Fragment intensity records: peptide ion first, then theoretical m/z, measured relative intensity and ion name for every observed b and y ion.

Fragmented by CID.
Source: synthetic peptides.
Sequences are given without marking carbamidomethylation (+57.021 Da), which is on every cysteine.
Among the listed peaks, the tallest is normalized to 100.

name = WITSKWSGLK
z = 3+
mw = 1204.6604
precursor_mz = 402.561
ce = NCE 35
m/z,I,assignment
147.1128,2,y1
159.1128,4,y3(2+)
202.6288,1,y4(2+)
260.1969,1,y2
295.6685,6,y5(2+)
300.1707,11,b2
308.6763,1,b5(2+)
317.2183,3,y3
359.7159,1,y6(2+)
401.2183,1,b3
401.7159,1,b6(2+)
403.2320,1,y7(2+)
404.2504,4,y4
445.2320,2,b7(2+)
453.7558,100,y8(2+)
473.7427,1,b8(2+)
488.2504,1,b4
510.2979,46,y9(2+)
530.2847,3,b9(2+)
590.3297,7,y5
616.3453,1,b5
718.4246,1,y6
802.4246,1,b6
805.4567,1,y7
906.5043,1,y8
946.4781,1,b8

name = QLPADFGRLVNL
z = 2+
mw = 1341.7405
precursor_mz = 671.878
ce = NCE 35
m/z,I,assignment
242.1499,14,b2
246.1448,16,y2
339.2027,1,b3
345.2133,2,y3
410.2398,1,b4
443.2325,1,b8(2+)
458.2973,2,y4
467.2613,1,y8(2+)
499.7745,3,b9(2+)
525.2667,5,b5
549.3087,17,b10(2+)
551.3062,100,y10(2+)
606.3302,38,b11(2+)
607.8482,2,y11(2+)
614.3984,5,y5
671.4199,1,y6
672.3351,1,b6
729.3566,1,b7
818.4883,19,y7
885.4577,3,b8
933.5153,7,y8
998.5418,5,b9
1004.5524,1,y9
1097.6102,21,b10
1101.6051,69,y10
1211.6531,1,b11

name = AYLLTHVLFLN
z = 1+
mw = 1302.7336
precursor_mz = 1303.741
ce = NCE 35
m/z,I,assignment
562.3235,1,b5
699.3824,7,b6
742.4246,5,y6
798.4509,37,b7
843.4723,3,y7
911.5349,30,b8
956.5564,1,y8
1058.6033,72,b9
1069.6405,1,y9
1171.6874,100,b10
1232.7037,1,y10

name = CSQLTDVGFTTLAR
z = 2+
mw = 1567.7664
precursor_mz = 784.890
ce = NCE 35
m/z,I,assignment
246.1561,4,y2
248.0699,2,b2
359.2401,8,y3
376.1285,16,b3
383.2163,1,y7(2+)
460.2878,12,y4
489.2126,18,b4
490.2640,4,y9(2+)
561.3355,25,y5
590.2603,10,b5
597.3299,2,y11(2+)
661.3591,5,y12(2+)
705.2872,19,b6
708.4039,18,y6
765.4254,100,y7
804.3557,22,b7
861.3771,9,b8
864.4938,26,y8
979.5208,42,y9
1008.4455,11,b9
1080.5684,54,y10
1109.4932,7,b10
1193.6525,20,y11
1210.5409,2,b11
1321.7111,5,y12
1323.6249,4,b12
1394.6620,4,b13
1408.7430,1,y13

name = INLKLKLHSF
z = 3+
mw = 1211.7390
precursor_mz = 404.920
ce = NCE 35
m/z,I,assignment
166.0863,4,y1
228.1343,8,b2
235.1603,1,b4(2+)
252.1343,1,y4(2+)
253.1183,7,y2
316.1818,1,y5(2+)
341.2183,1,b3
355.7498,5,b6(2+)
372.7238,2,y6(2+)
390.1772,4,y3
412.2918,1,b7(2+)
436.7713,5,y7(2+)
469.3133,1,b4
480.8213,17,b8(2+)
493.3133,35,y8(2+)
503.2613,2,y4
524.3373,14,b9(2+)
550.3348,100,y9(2+)
582.3973,1,b5
631.3562,1,y5
710.4923,1,b6
744.4403,3,y6
872.5353,1,y7

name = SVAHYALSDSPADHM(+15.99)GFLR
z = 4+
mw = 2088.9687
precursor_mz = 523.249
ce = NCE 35
m/z,I,assignment
175.1190,3,y1
187.1077,9,b2
198.1055,1,b4(2+)
218.1394,1,y3(2+)
258.1448,1,b3
279.6372,1,b5(2+)
288.2030,3,y2
315.1557,6,b6(2+)
320.1678,1,y5(2+)
321.4886,1,y8(3+)
353.8395,29,y9(3+)
371.6978,18,b7(2+)
382.8502,16,y10(3+)
388.6972,10,y6(2+)
395.2037,4,b4
415.2138,26,b8(2+)
421.1925,8,y11(3+)
435.2714,2,y3
446.2107,5,y7(2+)
450.2032,36,y12(3+)
472.7273,18,b9(2+)
481.7293,20,y8(2+)
484.5565,6,b14(3+)
487.8979,23,y13(3+)
492.2929,10,y4
511.5769,45,y14(3+)
516.2433,22,b10(2+)
530.2557,49,y9(2+)
552.5754,2,b16(3+)
558.2671,5,b5
573.7717,51,y10(2+)
600.2882,5,b12(2+)
601.5983,8,b17(3+)
629.3042,100,b6
631.2852,86,y11(2+)
635.2967,89,y17(3+)
639.2930,4,b18(3+)
639.3283,4,y5
657.8017,4,b13(2+)
668.3195,5,y18(3+)
674.8011,74,y12(2+)
726.3311,2,b14(2+)
731.3432,12,y13(2+)
742.3882,23,b7
766.8618,1,y14(2+)
776.3872,3,y6
828.3596,3,b16(2+)
829.4203,6,b8
848.3934,2,y15(2+)
891.4141,4,y7
901.8938,1,b17(2+)
944.4472,5,b9
958.4358,1,b18(2+)
962.4512,1,y8
1031.4792,3,b10

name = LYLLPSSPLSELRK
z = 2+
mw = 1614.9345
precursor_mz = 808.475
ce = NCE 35
m/z,I,assignment
277.1547,14,b2
303.2139,1,y2
390.2387,20,b3
416.2980,1,y3
421.7584,1,y7(2+)
465.2744,1,y8(2+)
503.3228,3,b4
508.7904,1,y9(2+)
545.3406,1,y4
557.3168,20,y10(2+)
600.3755,1,b5
613.8588,12,y11(2+)
632.3726,2,y5
670.4008,5,y12(2+)
687.4076,1,b6
735.4218,1,b13(2+)
745.4567,1,y6
751.9325,3,y13(2+)
774.4396,1,b7
842.5094,9,y7
871.4924,1,b8
929.5414,3,y8
984.5764,1,b9
1016.5735,4,y9
1071.6085,1,b10
1113.6262,100,y10
1200.6511,1,b11
1226.7103,5,y11
1313.7351,1,b12
1339.7944,2,y12
1469.8362,1,b13
1502.8577,1,y13

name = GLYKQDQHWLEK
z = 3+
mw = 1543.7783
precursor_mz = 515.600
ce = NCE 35
m/z,I,assignment
147.1128,1,y1
171.1128,3,b2
195.1234,1,y3(2+)
276.1554,4,y2
288.1630,1,y4(2+)
334.1761,2,b3
353.1819,1,b6(2+)
356.6925,9,y5(2+)
389.2395,7,y3
417.2112,1,b7(2+)
420.7218,14,y6(2+)
462.2711,2,b4
478.2352,8,y7(2+)
485.7407,8,b8(2+)
542.2645,3,y8(2+)
575.3188,21,y4
578.7803,9,b9(2+)
590.3297,2,b5
606.3120,13,y9(2+)
635.3224,15,b10(2+)
687.8437,100,y10(2+)
699.8437,45,b11(2+)
705.3566,48,b6
712.3777,7,y5
744.3857,1,y11(2+)
833.4152,5,b7
840.4363,2,y6
955.4632,1,y7
970.4741,2,b8
1083.5217,2,y8
1156.5535,1,b9
1211.6167,1,y9
1269.6375,1,b10

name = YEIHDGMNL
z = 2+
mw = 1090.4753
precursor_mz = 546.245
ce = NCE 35
m/z,I,assignment
246.1448,23,y2
272.1317,3,b4(2+)
293.1132,28,b2
358.1559,3,b6(2+)
377.1853,3,y3
400.1920,1,y7(2+)
406.1973,5,b3
423.6762,8,b7(2+)
434.2068,10,y4
464.7133,4,y8(2+)
480.6976,100,b8(2+)
549.2337,1,y5
658.2831,7,b5
686.2927,11,y6
715.3046,4,b6
799.3767,42,y7
846.3451,58,b7
928.4193,5,y8
960.3880,34,b8

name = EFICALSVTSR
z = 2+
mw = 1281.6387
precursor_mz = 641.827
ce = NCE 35
m/z,I,assignment
262.1510,10,y2
275.1532,1,y5(2+)
277.1183,9,b2
363.1987,53,y3
367.2138,1,y7(2+)
390.2024,6,b3
447.2291,12,y8(2+)
462.2671,24,y4
503.7711,23,y9(2+)
549.2991,100,y5
550.2330,26,b4
577.3054,1,y10(2+)
621.2701,10,b5
662.3832,36,y6
733.4203,31,y7
734.3542,32,b6
821.3862,5,b7
893.4509,42,y8
920.4546,5,b8
1006.5350,12,y9
1021.5023,4,b9
1108.5343,1,b10
1153.6034,1,y10